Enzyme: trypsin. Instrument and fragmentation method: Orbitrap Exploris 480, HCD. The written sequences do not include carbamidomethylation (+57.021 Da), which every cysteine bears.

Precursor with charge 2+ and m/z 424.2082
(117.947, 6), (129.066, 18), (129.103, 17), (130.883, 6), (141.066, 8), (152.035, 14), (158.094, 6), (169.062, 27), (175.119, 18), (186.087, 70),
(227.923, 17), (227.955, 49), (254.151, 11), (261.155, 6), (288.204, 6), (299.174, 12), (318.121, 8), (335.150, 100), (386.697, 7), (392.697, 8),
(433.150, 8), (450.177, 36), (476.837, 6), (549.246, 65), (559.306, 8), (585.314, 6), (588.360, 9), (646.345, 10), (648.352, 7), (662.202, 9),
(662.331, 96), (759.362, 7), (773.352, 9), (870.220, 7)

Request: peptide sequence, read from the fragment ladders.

Precursor record: m/z 424.2082 | charge 2+ | neutral mass 846.402 Da.

y series, reading in from the C-terminus, initial value water plus a proton (19.018):
y1 175.119: +156.101 = R
y2 335.150: +160.031 = C(+57.02)
y3 450.177: +115.027 = D
y4 549.246: +99.069 = V
y5 662.331: +113.085 = L/I
Delta mass, final y ion to intact peptide (MH+): 185.08 = tentatively A + N, or G + Q, order unknown

b ions, from the N-terminus, starting at a proton (1.007):
b2 186.087: +185.080 = tentatively A + N, or G + Q, order unknown
b3 299.174: +113.087 = L/I

Partial sequence: <185.080>LVDCR. Leu and Ile weigh the same, so both are written L.

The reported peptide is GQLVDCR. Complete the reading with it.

185.080 Da is GQ, whose residues add up to 185.080.
The whole peptide comes to 846.402 Da, against 846.402 measured.

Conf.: 0.99
Peak assignments:
158.094,a2
169.062,b2-NH3
175.119,y1
186.087,b2
299.174,b3
318.121,y2-NH3
335.150,y2
386.697,y6-H2O++
433.150,y3-NH3
450.177,y3
549.246,y4
662.331,y5